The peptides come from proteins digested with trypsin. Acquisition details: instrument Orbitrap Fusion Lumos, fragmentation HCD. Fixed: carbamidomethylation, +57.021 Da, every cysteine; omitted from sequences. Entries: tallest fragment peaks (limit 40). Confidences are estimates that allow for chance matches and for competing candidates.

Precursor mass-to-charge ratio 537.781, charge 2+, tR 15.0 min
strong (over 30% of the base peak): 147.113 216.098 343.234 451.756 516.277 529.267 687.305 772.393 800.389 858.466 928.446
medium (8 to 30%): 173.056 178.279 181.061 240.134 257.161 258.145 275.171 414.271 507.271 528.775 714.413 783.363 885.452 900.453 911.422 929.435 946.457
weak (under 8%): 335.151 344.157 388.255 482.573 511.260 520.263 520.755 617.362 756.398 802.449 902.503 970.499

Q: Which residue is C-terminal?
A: It is lysine (K).

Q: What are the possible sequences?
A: (carb)-EERTQLQK
Confidence in the match: 0.85

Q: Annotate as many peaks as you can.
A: 147.113: y1, 275.171: y2, 388.255: y3, 617.362: y5, 902.503: y7, 451.756: y7²⁺, 173.056: b1, 687.305: b5, 344.157: b5²⁺, 800.389: b6, 928.446: b7, 257.161: y2-H2O, 258.145: y2-NH3, 335.151: b5-H2O²⁺, 783.363: b6-NH3, 911.422: b7-NH3, 772.393: a6, 900.453: a7, 528.775: precursor-H2O²⁺, 529.267: precursor-NH3²⁺

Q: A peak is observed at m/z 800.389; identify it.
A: m/z 800.389 represents b6, namely the first 6 residues (EERTQL), charge 1+.

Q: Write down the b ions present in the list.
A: b1, b5, b6 and b7.

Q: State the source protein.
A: TBC1 domain family member 15 (TBC1D15, Q8TC07, Homo sapiens), residues 370 to 377 (other genes whose proteins hold it: 1).